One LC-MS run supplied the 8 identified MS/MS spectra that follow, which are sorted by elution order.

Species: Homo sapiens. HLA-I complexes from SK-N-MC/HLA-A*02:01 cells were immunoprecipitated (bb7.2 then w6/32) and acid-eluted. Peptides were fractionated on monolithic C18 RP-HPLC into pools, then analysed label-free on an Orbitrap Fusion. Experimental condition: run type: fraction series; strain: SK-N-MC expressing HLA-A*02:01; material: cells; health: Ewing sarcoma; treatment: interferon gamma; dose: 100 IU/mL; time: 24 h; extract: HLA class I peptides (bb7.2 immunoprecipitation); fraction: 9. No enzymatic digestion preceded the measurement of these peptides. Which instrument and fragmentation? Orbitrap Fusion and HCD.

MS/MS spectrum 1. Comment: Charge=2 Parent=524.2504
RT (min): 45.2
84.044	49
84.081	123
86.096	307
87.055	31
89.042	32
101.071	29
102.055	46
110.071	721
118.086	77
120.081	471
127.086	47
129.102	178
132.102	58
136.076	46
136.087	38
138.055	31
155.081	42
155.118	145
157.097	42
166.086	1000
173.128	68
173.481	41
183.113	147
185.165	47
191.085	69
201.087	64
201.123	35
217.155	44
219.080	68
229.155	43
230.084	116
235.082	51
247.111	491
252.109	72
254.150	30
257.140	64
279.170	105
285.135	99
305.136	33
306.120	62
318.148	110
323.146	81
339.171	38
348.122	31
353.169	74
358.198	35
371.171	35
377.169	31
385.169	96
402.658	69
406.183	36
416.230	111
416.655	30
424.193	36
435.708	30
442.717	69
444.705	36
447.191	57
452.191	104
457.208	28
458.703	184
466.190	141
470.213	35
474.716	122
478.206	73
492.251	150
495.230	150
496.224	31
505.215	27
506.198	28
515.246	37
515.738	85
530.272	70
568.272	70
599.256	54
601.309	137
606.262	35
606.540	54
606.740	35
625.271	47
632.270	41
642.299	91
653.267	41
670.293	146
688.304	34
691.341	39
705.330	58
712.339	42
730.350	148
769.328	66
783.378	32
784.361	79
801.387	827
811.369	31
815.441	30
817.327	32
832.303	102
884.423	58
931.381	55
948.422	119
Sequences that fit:
* VM(+15.99)AEANHFI: 99%
Explained intensity: 59%
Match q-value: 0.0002
Source protein: UDP-N-acetylglucosamine--peptide N-acetylglucosaminyltransferase 110 kDa subunit (OGT, O15294)
Neutral mass: 1046.486 Da
Fragment annotation: y1 (132.102), y2 (279.170), y3 (416.230), y4 (530.272), y5 (601.309), y6 (730.350), y7 (801.387), y8 (948.422), y8^2+ (474.716), b2 (247.111), b3 (318.148), b4 (447.191), b6 (632.270), b7 (769.328), b7^2+ (385.169), b8^2+ (458.703), y6-H2O (712.339), y7-H2O (783.378), y7-NH3 (784.361), y8-CH4SO (884.423), y8-CH4SO^2+ (442.717), b2-CH4SO (183.113), b3-CH4SO (254.150), b6-CH4SO (568.272), b7-CH4SO (705.330), precursor-CH4SO^2+ (492.251), precursor-H2O^2+ (515.246), precursor-NH3^2+ (515.738), internal M(+15.99)A-CO (191.085), internal AE (201.087), internal M(+15.99)A (219.080), internal NH (252.109), internal HF-CO (257.140), internal HF (285.135), internal ANH (323.146), internal M(+15.99)AE (348.122), internal EANH (452.191), internal ANHF (470.213), imm E-H2O (84.044), imm L/I (86.096), imm N (87.055), imm E (102.055), imm H (110.071), imm F (120.081)

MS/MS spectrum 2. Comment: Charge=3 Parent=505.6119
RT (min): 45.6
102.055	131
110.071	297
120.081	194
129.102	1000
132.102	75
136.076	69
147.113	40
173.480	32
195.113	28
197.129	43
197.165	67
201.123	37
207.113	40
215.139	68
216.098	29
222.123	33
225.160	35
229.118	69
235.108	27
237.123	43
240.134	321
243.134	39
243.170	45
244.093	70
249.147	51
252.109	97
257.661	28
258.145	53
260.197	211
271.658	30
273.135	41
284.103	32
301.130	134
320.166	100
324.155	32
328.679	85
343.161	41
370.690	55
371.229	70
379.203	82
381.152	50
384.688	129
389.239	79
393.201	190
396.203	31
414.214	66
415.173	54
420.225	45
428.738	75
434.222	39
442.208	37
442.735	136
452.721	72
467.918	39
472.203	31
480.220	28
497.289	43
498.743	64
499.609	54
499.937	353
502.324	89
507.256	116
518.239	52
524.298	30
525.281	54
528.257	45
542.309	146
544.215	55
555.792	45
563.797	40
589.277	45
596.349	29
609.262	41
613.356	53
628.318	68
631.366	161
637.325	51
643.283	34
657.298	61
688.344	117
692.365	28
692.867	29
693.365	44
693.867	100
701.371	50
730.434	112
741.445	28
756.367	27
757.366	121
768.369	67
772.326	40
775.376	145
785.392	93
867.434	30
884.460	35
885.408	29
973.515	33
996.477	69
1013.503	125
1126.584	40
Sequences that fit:
* KLYHNEVEIEKL: 99%
Explained intensity: 63%
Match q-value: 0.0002
Source protein: Structural maintenance of chromosomes protein 1A (SMC1A, Q14683)
Neutral mass: 1513.814 Da
Fragment annotation: y1 (132.102), y2 (260.197), y3 (389.239), y4 (502.324), y5 (631.366), y6 (730.434), y8 (973.515), y9^2+ (555.792), y10^2+ (637.325), y11^2+ (693.867), b4 (542.309), b4^2+ (271.658), b5^2+ (328.679), b6 (785.392), b6^2+ (393.201), b7 (884.460), b7^2+ (442.735), b8 (1013.503), b8^2+ (507.256), b9 (1126.584), b9^2+ (563.797), b10^2+ (628.318), b11^2+ (692.365), y2-NH3 (243.170), y3-H2O (371.229), y5-H2O (613.356), b2-NH3 (225.160), b4-H2O (524.298), b4-NH3 (525.281), b5-NH3^2+ (320.166), b6-NH3 (768.369), b6-NH3^2+ (384.688), b7-NH3 (867.434), b7-NH3^2+ (434.222), b8-NH3 (996.477), b8-NH3^2+ (498.743), precursor-H2O^3+ (499.609), precursor-NH3^3+ (499.937), internal EV-CO (201.123), internal EI-CO (215.139), internal NE-CO (216.098), internal EV (229.118), internal EK-H2O (240.134), internal EI (243.134), internal NE (244.093), internal HN (252.109), internal EK (258.145), internal YH-CO (273.135), internal YH (301.130), internal NEV (343.161), internal HNE (381.152), internal LYH (414.214), internal YHN (415.173), internal NEVE (472.203), internal HNEV (480.220), internal LYHN (528.257), internal YHNE (544.215), imm E (102.055), imm H (110.071), imm Y (136.076), b11^2+ M+1 (692.867), b11^2+ M+2 (693.365)
Probably mixed in: RVM(+15.99)DAVSFA, 2+, precursor 506.25. Ions: y2 (237.123), y3 (324.155), b4 (518.239), b5 (589.277), b6 (688.344), b7 (775.376)

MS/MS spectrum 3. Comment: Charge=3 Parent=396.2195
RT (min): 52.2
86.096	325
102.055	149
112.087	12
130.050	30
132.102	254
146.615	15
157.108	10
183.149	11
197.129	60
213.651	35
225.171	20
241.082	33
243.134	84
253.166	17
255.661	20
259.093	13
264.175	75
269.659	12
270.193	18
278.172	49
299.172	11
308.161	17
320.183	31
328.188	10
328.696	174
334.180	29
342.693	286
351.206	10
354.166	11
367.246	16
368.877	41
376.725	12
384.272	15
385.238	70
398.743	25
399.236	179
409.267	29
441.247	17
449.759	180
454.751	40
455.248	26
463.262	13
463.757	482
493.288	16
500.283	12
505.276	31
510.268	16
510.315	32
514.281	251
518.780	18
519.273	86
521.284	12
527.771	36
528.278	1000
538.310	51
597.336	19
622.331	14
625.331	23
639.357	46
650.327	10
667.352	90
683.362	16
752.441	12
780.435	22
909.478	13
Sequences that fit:
* RLREEIEEL: 99%
Explained intensity: 70%
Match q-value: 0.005
Neutral mass: 1185.637 Da
Fragment annotation: y1 (132.102), b2 (270.193), b3^2+ (213.651), b4^2+ (278.172), b5^2+ (342.693), b6^2+ (399.236), b7^2+ (463.757), b8^2+ (528.278), y2-H2O (243.134), b2-NH3 (253.166), b3-NH3 (409.267), b4-NH3 (538.310), b4-NH3^2+ (269.659), b5-NH3 (667.352), b5-NH3^2+ (334.180), b6-NH3 (780.435), b7-NH3 (909.478), b7-H2O^2+ (454.751), b7-NH3^2+ (455.248), b8-H2O^2+ (519.273), internal EE-H2O (241.082), internal EE (259.093), imm L/I (86.096), imm E (102.055), imm R-NH3 (112.087)

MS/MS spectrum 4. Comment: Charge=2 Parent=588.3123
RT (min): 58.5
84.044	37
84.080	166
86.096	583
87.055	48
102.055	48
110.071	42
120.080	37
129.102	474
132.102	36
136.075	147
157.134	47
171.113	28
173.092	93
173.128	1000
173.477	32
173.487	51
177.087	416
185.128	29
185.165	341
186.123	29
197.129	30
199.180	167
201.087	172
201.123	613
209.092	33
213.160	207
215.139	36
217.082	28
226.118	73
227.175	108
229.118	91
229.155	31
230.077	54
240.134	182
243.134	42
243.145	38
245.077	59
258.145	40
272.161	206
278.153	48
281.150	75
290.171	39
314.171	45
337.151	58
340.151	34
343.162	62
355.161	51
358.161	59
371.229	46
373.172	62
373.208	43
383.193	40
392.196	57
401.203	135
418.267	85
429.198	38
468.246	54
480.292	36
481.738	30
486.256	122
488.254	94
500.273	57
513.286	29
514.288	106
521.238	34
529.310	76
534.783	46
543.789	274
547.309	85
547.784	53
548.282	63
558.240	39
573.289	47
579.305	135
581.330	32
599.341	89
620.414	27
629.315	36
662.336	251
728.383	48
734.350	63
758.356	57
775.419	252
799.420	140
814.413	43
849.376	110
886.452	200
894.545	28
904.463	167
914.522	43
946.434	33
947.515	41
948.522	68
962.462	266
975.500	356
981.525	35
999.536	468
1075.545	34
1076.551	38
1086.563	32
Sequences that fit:
* SLAELDEKISA: 99%
Explained intensity: 65%
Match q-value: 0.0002
Source protein: MAP3K12-binding inhibitory protein 1 (MBIP, Q9NS73)
Neutral mass: 1174.610 Da
Fragment annotation: y2 (177.087), y3 (290.171), y4 (418.267), y5 (547.309), y6 (662.336), y7 (775.419), y8 (904.463), y9 (975.500), y9^2+ (488.254), b2 (201.123), b3 (272.161), b4 (401.203), b5 (514.288), b6 (629.315), b7 (758.356), b8 (886.452), b9 (999.536), b9^2+ (500.273), b10 (1086.563), b10^2+ (543.789), b4-H2O (383.193), b9-H2O (981.525), b10-H2O^2+ (534.783), a2 (173.128), a4 (373.208), precursor-H2O^2+ (579.305), internal LA-CO (157.134), internal AE-CO (173.092), internal LA (185.128), internal AE (201.087), internal EL-CO (215.139), internal DE-CO (217.082), internal LD (229.118), internal EK-H2O (240.134), internal EL (243.134), internal DE (245.077), internal EK (258.145), internal LAE (314.171), internal ELD-H2O (340.151), internal DEK-H2O (355.161), internal ELD (358.161), internal EKI (371.229), internal DEK (373.172), internal AELD (429.198), internal LDEK (486.256), imm E-H2O (84.044), imm K-NH3 (84.080), imm L/I (86.096), imm E (102.055)
Probably mixed in: VLLDNVENKM, 2+, precursor 587.81. Ions: b2 (213.160), y2 (278.153), y3 (392.196), y4 (521.238), y6 (734.350), y7 (849.376), y8 (962.462), y9 (1075.545)

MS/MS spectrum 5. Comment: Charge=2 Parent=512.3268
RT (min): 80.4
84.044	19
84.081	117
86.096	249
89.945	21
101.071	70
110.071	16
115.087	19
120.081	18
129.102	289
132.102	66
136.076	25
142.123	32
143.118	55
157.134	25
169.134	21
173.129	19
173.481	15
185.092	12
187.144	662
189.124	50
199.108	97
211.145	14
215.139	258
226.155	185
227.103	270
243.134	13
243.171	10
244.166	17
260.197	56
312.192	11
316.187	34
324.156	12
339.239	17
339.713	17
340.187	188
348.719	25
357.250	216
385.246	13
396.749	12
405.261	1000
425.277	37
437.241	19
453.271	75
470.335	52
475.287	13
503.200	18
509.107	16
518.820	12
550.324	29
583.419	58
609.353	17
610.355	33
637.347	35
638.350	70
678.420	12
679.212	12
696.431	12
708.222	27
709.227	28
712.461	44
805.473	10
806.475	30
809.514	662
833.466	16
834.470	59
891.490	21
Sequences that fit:
* TIPEILPKL: 99%
Explained intensity: 77%
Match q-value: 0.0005
Source protein: Phosphatidylinositol 4,5-bisphosphate 3-kinase catalytic subunit alpha isoform (PIK3CA, P42336)
Neutral mass: 1022.639 Da
Fragment annotation: y1 (132.102), y2 (260.197), y3 (357.250), y4 (470.335), y5 (583.419), y6 (712.461), y7 (809.514), y7^2+ (405.261), b2 (215.139), b3 (312.192), y2-NH3 (243.171), y3-H2O (339.239), y7-NH3^2+ (396.749), a2 (187.144), internal PE-CO (199.108), internal IP (211.145), internal PK (226.155), internal PE (227.103), internal EI (243.134), internal IPE (340.187), internal IPEI (453.271), internal PEILP (550.324), internal PEILPK (678.420), imm E-H2O (84.044), imm K-NH3 (84.081), imm L/I (86.096)

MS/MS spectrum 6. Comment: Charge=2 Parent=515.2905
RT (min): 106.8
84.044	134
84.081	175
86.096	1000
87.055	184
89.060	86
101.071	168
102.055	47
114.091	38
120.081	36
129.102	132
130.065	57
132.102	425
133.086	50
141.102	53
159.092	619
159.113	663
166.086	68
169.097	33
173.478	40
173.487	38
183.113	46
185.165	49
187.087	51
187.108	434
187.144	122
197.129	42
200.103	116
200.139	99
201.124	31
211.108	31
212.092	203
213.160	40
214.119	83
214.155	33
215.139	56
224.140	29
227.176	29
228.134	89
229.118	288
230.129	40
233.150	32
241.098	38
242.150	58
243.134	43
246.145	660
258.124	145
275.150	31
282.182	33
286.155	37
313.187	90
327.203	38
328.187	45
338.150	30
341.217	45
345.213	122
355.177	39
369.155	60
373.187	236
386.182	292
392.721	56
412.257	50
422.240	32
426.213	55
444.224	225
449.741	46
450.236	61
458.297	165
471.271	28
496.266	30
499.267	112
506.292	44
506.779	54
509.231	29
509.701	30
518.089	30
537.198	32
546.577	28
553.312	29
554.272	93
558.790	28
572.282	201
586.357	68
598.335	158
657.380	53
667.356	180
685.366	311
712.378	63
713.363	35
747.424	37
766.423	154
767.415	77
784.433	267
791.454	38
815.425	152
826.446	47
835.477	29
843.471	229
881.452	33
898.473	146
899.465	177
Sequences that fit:
* SVWAQLVNL: 99%
Explained intensity: 74%
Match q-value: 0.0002
Neutral mass: 1028.566 Da
Fragment annotation: y1 (132.102), y2 (246.145), y3 (345.213), y4 (458.297), y5 (586.357), y7 (843.471), b2 (187.108), b3 (373.187), b4 (444.224), b5 (572.282), b6 (685.366), b7 (784.433), b8 (898.473), y1-H2O (114.091), y2-H2O (228.134), y2-NH3 (229.118), y3-H2O (327.203), y3-NH3 (328.187), y7-NH3 (826.446), b2-H2O (169.097), b3-H2O (355.177), b4-H2O (426.213), b5-H2O (554.272), b6-H2O (667.356), b7-H2O (766.423), b7-NH3 (767.415), b8-NH3 (881.452), a2 (159.113), precursor-NH3^2+ (506.779), internal LV-CO (185.165), internal AQ (200.103), internal LV (213.160), internal VN (214.119), internal QL-CO (214.155), internal WA-CO (230.129), internal QL (242.150), internal WA (258.124), internal VW (286.155), internal AQL (313.187), internal QLV (341.217), internal WAQ (386.182), internal AQLV (412.257), internal WAQL (499.267), imm Q-NH3 (84.044), imm L/I (86.096), imm N (87.055), imm Q (101.071), imm W (159.092)

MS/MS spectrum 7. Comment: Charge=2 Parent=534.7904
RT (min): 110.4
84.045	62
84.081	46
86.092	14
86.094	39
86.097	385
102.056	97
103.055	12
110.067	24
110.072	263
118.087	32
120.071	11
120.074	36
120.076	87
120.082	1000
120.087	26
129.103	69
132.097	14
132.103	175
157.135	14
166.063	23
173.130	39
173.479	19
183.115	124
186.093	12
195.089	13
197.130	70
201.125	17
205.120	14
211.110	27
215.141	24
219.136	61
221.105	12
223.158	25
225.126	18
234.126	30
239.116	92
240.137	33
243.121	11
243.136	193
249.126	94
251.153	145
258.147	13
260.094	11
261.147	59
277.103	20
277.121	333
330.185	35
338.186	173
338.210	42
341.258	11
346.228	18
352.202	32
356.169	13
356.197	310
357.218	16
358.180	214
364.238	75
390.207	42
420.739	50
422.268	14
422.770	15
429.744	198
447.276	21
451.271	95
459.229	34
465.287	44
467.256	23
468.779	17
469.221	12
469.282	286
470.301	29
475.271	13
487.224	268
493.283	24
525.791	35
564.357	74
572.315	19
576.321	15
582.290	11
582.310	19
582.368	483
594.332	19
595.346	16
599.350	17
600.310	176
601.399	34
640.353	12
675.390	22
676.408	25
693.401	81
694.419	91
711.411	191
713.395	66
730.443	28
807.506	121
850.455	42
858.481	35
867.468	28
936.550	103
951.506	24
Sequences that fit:
* (-17.03)-QVFELLHTV: 99%
Explained intensity: 78%
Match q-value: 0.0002
Source protein: WD repeat and FYVE domain-containing protein 3 (WDFY3, Q8IZQ1)
Neutral mass: 1067.566 Da
Fragment annotation: y1 (118.087), y2 (219.136), y3 (356.197), y4 (469.282), y5 (582.368), y6 (711.411), y7 (858.481), y7^2+ (429.744), b2 (211.110), b3 (358.180), b4 (487.224), b5 (600.310), b6 (713.395), b7 (850.455), b8 (951.506), y2-H2O (201.125), y3-H2O (338.186), y4-H2O (451.271), y5-H2O (564.357), y6-H2O (693.401), y7-H2O^2+ (420.739), a1 (84.045), a2 (183.115), a3 (330.185), a4 (459.229), a5 (572.315), precursor-H2O^2+ (525.791), internal EL-CO (215.141), internal HT-H2O (221.105), internal LH-CO (223.158), internal EL-H2O (225.126), internal HT (239.116), internal EL (243.136), internal FE-CO (249.126), internal LH (251.153), internal FE (277.121), internal LHT (352.202), internal LLH (364.238), internal FEL (390.207), internal LLHT (465.287), internal ELLH (493.283), imm L/I (86.097), imm E (102.056), imm H (110.072), imm F (120.082)

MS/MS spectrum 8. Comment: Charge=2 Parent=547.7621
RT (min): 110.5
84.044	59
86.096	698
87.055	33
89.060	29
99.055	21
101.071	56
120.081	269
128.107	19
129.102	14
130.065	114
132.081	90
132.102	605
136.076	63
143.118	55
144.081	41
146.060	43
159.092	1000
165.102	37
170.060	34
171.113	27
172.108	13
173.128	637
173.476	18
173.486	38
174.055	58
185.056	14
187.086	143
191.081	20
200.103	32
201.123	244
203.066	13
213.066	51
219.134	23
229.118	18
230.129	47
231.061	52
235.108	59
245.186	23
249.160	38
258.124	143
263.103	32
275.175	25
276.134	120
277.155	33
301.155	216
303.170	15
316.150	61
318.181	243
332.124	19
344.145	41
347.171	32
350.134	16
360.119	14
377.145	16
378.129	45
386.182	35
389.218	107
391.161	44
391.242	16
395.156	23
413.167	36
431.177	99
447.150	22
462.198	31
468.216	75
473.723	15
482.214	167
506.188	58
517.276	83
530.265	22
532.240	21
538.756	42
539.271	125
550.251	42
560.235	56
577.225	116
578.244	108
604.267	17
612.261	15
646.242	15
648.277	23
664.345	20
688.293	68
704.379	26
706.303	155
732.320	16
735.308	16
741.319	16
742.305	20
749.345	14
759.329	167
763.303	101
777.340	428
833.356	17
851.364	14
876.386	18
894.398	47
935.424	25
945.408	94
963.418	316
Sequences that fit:
* SLDDFQAWL: 99%
Explained intensity: 74%
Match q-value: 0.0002
Source protein: Spectrin beta chain, non-erythrocytic 2 (SPTBN2, O15020)
Neutral mass: 1093.510 Da
Fragment annotation: y1 (132.102), y2 (318.181), y3 (389.218), y4 (517.276), y5 (664.345), y7 (894.398), b2 (201.123), b3 (316.150), b4 (431.177), b5 (578.244), b6 (706.303), b7 (777.340), b8 (963.418), y7-H2O (876.386), b4-H2O (413.167), b5-H2O (560.235), b6-H2O (688.293), b7-H2O (759.329), b8-H2O (945.408), a2 (173.128), a5 (550.251), a7 (749.345), a8 (935.424), precursor-H2O^2+ (538.756), internal QA-CO (172.108), internal QA (200.103), internal DD-CO (203.066), internal LD (229.118), internal AW-CO (230.129), internal DD (231.061), internal DF-CO (235.108), internal AW (258.124), internal DF (263.103), internal FQ (276.134), internal LDD (344.145), internal FQA (347.171), internal DDF (378.129), internal QAW (386.182), internal DFQ (391.161), internal DFQA (462.198), internal DDFQ (506.188), imm Q-NH3 (84.044), imm L/I (86.096), imm Q (101.071), imm F (120.081), imm W (159.092)